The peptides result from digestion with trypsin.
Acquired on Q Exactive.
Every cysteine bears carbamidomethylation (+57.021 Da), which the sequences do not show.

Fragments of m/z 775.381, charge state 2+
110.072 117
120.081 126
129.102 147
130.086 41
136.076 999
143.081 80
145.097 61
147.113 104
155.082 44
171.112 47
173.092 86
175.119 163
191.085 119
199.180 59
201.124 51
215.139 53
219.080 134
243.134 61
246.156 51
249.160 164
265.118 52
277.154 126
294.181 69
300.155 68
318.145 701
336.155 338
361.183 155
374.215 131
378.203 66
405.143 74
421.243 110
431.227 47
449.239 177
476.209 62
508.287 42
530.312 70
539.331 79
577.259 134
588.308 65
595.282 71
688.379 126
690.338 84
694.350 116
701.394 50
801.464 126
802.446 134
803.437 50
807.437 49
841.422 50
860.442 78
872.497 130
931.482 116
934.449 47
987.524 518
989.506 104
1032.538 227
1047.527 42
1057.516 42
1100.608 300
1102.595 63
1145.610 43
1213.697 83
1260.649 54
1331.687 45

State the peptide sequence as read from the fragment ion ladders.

From precursor m/z 775.381 and charge 2+, the neutral mass comes to 1548.747 Da.

With water plus a proton (19.018) as the starting point, the y ladder from the C-terminus reads:
y1 175.119: +156.101 = R
y2 246.156: +71.037 = A
y? 374.215: +128.059 = a gap consistent with Q, or A + G
y? 588.308: +214.093 = a gap consistent with D + V
y? 701.394: +113.086 = L/I
y? 802.446: +101.052 = T
y? 931.482: +129.036 = E
y? 1032.538: +101.056 = T
y? 1145.610: +113.072 = L/I
y? 1260.649: +115.039 = D
y? 1331.687: +71.038 = A
The gap from the last y ion to the whole peptide (MH+) is 218.07, which corresponds to a gap consistent with A + M(+15.99), or M + S

From the N-terminus, the b series, with one proton (1.007) as its origin:
b2 219.080: +218.073 = a gap consistent with A + M(+15.99), or M + S
b? 405.143: +186.063 = a gap consistent with W, or A + D, or E + G

Partial sequence: {218.073}ADLTETL{214.093}{128.059}AR. L = Leu or Ile.

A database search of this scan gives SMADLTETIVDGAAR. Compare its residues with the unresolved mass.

Gap 218.073 -> SM (218.073)
Gap 214.093 -> VD (214.095)
Gap 128.059 -> GA (128.059)
Calculated mass 1548.745 Da; observed 1548.747 Da.

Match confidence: 99%
Interpreted peaks: y10 (1032.538), y1 (175.119), y8 (802.446), b2 (219.080), y4 (374.215), a2 (191.085), y9 (931.482), b4 (405.143), y6 (588.308), y12 (1260.649), y2 (246.156), y7 (701.394), y13 (1331.687), y11 (1145.610)